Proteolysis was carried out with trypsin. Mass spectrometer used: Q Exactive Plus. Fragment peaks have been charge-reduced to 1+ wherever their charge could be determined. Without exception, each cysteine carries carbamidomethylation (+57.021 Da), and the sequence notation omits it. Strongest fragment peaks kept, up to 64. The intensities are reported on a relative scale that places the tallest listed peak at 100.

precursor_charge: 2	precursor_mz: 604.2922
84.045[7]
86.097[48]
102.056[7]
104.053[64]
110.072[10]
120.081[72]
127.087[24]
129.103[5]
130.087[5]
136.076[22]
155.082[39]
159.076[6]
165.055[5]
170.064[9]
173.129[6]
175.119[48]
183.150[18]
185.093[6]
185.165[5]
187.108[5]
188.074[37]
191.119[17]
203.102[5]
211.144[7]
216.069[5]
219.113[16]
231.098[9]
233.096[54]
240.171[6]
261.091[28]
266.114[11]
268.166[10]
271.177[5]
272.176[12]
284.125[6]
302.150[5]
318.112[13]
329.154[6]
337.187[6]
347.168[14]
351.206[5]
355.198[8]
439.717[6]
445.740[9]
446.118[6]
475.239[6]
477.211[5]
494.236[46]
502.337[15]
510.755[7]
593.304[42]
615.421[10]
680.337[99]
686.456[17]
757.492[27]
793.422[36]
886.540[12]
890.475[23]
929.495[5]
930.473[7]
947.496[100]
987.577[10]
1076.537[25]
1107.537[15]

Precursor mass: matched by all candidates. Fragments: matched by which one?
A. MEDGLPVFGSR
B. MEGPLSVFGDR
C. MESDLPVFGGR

Candidate B: MEGPLSVFGDR.

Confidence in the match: 0.99
What each peak is: 84.045 [E-H2O immonium], 86.097 [L/I immonium], 102.056 [E immonium], 104.053 [M immonium], 120.081 [F immonium], 127.087 [GP-CO internal], 155.082 [GP internal], 175.119 [y1], 183.150 [PL-CO internal], 187.108 [SV internal], 211.144 [PL internal], 233.096 [a2], 261.091 [b2], 266.114 [EGP-H2O internal], 268.166 [GPL internal], 284.125 [EGP internal], 318.112 [b3], 329.154 [y3-H2O], 347.168 [y3], 355.198 [GPLS internal], 445.740 [y8++], 477.211 [y4-NH3], 494.236 [y4], 593.304 [y5], 680.337 [y6], 793.422 [y7], 890.475 [y8], 930.473 [y9-NH3], 947.496 [y9], 1076.537 [y10]